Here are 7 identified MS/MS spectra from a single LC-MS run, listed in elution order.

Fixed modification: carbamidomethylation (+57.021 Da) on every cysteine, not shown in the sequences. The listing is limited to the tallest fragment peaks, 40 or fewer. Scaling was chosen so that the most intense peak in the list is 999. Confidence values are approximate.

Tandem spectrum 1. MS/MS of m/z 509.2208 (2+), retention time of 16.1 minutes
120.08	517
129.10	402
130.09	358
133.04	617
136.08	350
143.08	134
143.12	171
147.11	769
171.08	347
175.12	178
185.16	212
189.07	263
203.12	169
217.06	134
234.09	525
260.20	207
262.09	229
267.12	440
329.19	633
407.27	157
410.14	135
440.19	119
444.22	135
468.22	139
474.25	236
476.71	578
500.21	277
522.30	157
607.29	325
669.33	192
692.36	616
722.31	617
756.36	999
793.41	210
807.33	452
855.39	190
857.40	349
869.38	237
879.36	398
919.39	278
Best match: CTSM(ox)DFLK [confident]
Modifications: oxidation on M4
Calculated monoisotopic mass: 1016.4307 Da
Taxon: Scophthalmus maximus
Residues the ladder does not order: none
Labelled peaks:
120.08	517	immonium F
129.10	402	y1-18
130.09	358	y1-17
133.04	617	a1
136.08	350	none
143.08	134	none
143.12	171	none
147.11	769	y1
171.08	347	none
175.12	178	none
185.16	212	none
189.07	263	none
203.12	169	none
217.06	134	none
234.09	525	a2
260.20	207	y2
262.09	229	b2
267.12	440	none
329.19	633	none
407.27	157	y3
410.14	135	internal-M(ox)DF
440.19	119	none
444.22	135	none
468.22	139	none
474.25	236	none
476.71	578	none
500.21	277	none
522.30	157	y4
607.29	325	none
669.33	192	y5
692.36	616	y6-64
722.31	617	none
756.36	999	y6
793.41	210	y7-64
807.33	452	b7-64
855.39	190	none
857.40	349	y7
869.38	237	none
879.36	398	none
919.39	278	none

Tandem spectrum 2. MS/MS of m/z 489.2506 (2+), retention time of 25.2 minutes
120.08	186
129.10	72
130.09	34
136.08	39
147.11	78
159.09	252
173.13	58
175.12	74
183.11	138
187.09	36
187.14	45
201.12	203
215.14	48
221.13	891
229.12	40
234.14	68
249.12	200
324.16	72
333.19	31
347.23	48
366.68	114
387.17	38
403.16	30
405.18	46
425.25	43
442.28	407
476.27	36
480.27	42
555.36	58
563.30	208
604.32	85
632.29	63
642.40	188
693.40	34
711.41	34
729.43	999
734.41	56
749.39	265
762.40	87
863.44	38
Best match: EVWSELSK [confident]
Modifications: none
Calculated monoisotopic mass: 976.4866 Da
Residues the ladder does not order: E1-V2
Labelled peaks:
120.08	186	none
129.10	72	y1-18
130.09	34	y1-17
136.08	39	none
147.11	78	y1
159.09	252	immonium W
173.13	58	none
175.12	74	none
183.11	138	none
187.09	36	none
187.14	45	none
201.12	203	a2
215.14	48	none
221.13	891	none
229.12	40	b2
234.14	68	y2
249.12	200	none
324.16	72	none
333.19	31	none
347.23	48	y3
366.68	114	y6-17^2
387.17	38	none
403.16	30	internal-WSE
405.18	46	none
425.25	43	none
442.28	407	none
476.27	36	y4
480.27	42	none
555.36	58	none
563.30	208	y5
604.32	85	none
632.29	63	none
642.40	188	none
693.40	34	none
711.41	34	none
729.43	999	none
734.41	56	none
749.39	265	y6
762.40	87	none
863.44	38	none
Looks chimeric with: TFSSIPVAR (2+), giving y1 175.12, b2 249.12, y4 442.28, y5 555.36, y6 642.40, y7 729.43

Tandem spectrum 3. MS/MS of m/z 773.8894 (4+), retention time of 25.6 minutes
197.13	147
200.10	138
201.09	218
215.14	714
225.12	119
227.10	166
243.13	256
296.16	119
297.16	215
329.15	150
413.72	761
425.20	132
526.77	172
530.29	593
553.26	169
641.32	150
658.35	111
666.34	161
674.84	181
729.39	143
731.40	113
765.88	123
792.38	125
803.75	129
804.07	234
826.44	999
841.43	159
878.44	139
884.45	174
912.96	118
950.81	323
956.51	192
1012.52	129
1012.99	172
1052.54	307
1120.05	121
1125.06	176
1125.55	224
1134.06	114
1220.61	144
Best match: ELAEQLGLSTADKDKPAGSEPEPAQPAQSK [fairly confident]
Modifications: none
Calculated monoisotopic mass: 3091.5310 Da
Taxon: Scophthalmus maximus
Residues the ladder does not order: E1-L2, A3-Q5, L6-L8, S9-A17, S19-E20, P21-E22, P26-K30
Labelled peaks:
197.13	147	none
200.10	138	internal-AQ
201.09	218	internal-AE
215.14	714	a2
225.12	119	b2-18
227.10	166	internal-EP
243.13	256	b2
296.16	119	b3-18
297.16	215	internal-PAQ
329.15	150	internal-AEQ
413.72	761	y8^2
425.20	132	b4-18
526.77	172	y10^2
530.29	593	y5
553.26	169	b5-18
641.32	150	y6-17
658.35	111	y6
666.34	161	b6-18
674.84	181	none
729.39	143	y7
731.40	113	none
765.88	123	none
792.38	125	none
803.75	129	none
804.07	234	none
826.44	999	y8
841.43	159	y25^3
878.44	139	none
884.45	174	b17^2
912.96	118	b18^2
950.81	323	y28^3
956.51	192	none
1012.52	129	none
1012.99	172	none
1052.54	307	y10
1120.05	121	y22^2
1125.06	176	b22-18^2
1125.55	224	b22-17^2
1134.06	114	b22^2
1220.61	144	none

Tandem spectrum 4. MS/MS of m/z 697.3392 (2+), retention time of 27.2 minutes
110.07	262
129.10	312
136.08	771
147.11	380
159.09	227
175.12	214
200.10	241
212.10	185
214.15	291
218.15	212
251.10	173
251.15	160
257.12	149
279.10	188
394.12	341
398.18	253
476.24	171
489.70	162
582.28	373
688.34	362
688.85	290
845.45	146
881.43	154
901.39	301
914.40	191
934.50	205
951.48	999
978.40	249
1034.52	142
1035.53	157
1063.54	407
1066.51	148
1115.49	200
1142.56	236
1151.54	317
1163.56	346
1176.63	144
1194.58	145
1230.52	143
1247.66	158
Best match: QAGWPETAYGVSK [fairly confident]
Modifications: none
Calculated monoisotopic mass: 1392.6674 Da
Residues the ladder does not order: Q1-A2, P5-S12
Labelled peaks:
110.07	262	none
129.10	312	y1-18
136.08	771	immonium Y
147.11	380	y1
159.09	227	immonium W
175.12	214	none
200.10	241	b2
212.10	185	none
214.15	291	none
218.15	212	none
251.10	173	none
251.15	160	none
257.12	149	b3
279.10	188	none
394.12	341	none
398.18	253	none
476.24	171	y9^2
489.70	162	none
582.28	373	none
688.34	362	precursor-18^2
688.85	290	none
845.45	146	none
881.43	154	none
901.39	301	none
914.40	191	none
934.50	205	none
951.48	999	y9
978.40	249	none
1034.52	142	none
1035.53	157	none
1063.54	407	none
1066.51	148	none
1115.49	200	none
1142.56	236	none
1151.54	317	none
1163.56	346	none
1176.63	144	none
1194.58	145	y11
1230.52	143	none
1247.66	158	none

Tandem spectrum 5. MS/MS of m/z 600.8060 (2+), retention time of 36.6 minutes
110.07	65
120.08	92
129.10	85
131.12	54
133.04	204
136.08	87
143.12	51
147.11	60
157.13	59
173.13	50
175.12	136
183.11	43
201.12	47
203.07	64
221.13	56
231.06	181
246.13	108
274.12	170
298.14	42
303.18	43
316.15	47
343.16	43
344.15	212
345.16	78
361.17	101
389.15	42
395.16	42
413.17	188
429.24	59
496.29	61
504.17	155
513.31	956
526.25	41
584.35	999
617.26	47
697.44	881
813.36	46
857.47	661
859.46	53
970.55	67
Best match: DDLCLAPIQR [confident]
Modifications: only the fixed ones
Calculated monoisotopic mass: 1199.5969 Da
Residues the ladder does not order: P7-I8
Labelled peaks:
110.07	65	none
120.08	92	none
129.10	85	none
131.12	54	none
133.04	204	immonium C(cam)
136.08	87	none
143.12	51	none
147.11	60	none
157.13	59	none
173.13	50	none
175.12	136	y1
183.11	43	none
201.12	47	none
203.07	64	a2
221.13	56	none
231.06	181	b2
246.13	108	internal-LC-28
274.12	170	internal-LC
298.14	42	none
303.18	43	y2
316.15	47	a3
343.16	43	none
344.15	212	b3
345.16	78	internal-CLA
361.17	101	none
389.15	42	none
395.16	42	none
413.17	188	none
429.24	59	y7^2
496.29	61	none
504.17	155	b4
513.31	956	y4
526.25	41	none
584.35	999	y5
617.26	47	b5
697.44	881	y6
813.36	46	none
857.47	661	y7
859.46	53	none
970.55	67	y8

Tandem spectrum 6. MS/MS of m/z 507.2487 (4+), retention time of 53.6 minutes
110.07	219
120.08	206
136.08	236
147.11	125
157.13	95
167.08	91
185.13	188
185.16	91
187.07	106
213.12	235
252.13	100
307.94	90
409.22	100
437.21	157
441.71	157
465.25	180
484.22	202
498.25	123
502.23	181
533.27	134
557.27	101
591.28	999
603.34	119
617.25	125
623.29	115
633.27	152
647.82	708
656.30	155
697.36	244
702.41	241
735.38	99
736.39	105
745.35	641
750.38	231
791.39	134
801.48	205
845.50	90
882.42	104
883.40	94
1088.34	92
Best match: EMALGMVIGELHPDDRDK [confident]
Modifications: none
Calculated monoisotopic mass: 2024.9659 Da
Residues the ladder does not order: E1-L4, G9-E10, P13-D14, D15-D17
Labelled peaks:
110.07	219	immonium H
120.08	206	none
136.08	236	none
147.11	125	y1
157.13	95	internal-AL-28
167.08	91	none
185.13	188	internal-AL
185.16	91	none
187.07	106	internal-GE
213.12	235	none
252.13	100	none
307.94	90	none
409.22	100	none
437.21	157	internal-GELH
441.71	157	y7^2
465.25	180	y12^3
484.22	202	b5-18
498.25	123	y8^2
502.23	181	b5
533.27	134	y4
557.27	101	none
591.28	999	y10^2
603.34	119	none
617.25	125	none
623.29	115	none
633.27	152	b6
647.82	708	y11^2
656.30	155	none
697.36	244	y12^2
702.41	241	none
735.38	99	none
736.39	105	none
745.35	641	y6
750.38	231	none
791.39	134	y14^2
801.48	205	none
845.50	90	none
882.42	104	y7
883.40	94	none
1088.34	92	none

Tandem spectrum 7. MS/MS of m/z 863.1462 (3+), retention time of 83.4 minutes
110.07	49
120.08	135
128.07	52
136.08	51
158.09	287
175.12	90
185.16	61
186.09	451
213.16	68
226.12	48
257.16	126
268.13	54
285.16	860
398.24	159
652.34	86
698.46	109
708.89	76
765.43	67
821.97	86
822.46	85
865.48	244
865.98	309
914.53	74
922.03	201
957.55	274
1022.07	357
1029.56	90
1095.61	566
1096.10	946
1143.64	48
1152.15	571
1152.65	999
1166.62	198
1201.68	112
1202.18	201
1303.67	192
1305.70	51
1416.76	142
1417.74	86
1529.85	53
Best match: NAVLFEAISLIIHHDSEPTLLVR [confident]
Modifications: none
Calculated monoisotopic mass: 2586.4170 Da
Residues the ladder does not order: N1-A2, S16-E17, P18-V22
Labelled peaks:
110.07	49	immonium H
120.08	135	immonium F
128.07	52	none
136.08	51	none
158.09	287	a2
175.12	90	y1
185.16	61	internal-VL-28
186.09	451	b2
213.16	68	internal-VL
226.12	48	none
257.16	126	a3
268.13	54	b3-17
285.16	860	b3
398.24	159	b4
652.34	86	y11^2
698.46	109	y6
708.89	76	y12^2
765.43	67	y13^2
821.97	86	y14^2
822.46	85	none
865.48	244	y15^2
865.98	309	y15^2+i
914.53	74	y8
922.03	201	y16^2
957.55	274	y17^2
1022.07	357	y18^2
1029.56	90	y9
1095.61	566	y19^2
1096.10	946	y19^2+i
1143.64	48	none
1152.15	571	y20^2
1152.65	999	y20^2+i
1166.62	198	y10
1201.68	112	y21^2
1202.18	201	y21^2+i
1303.67	192	y11
1305.70	51	none
1416.76	142	y12
1417.74	86	none
1529.85	53	y13

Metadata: This sample is of Scophthalmus maximus origin. Digested with trypsin. The spectra come from Q Exactive HF, and fragmentation was by HCD.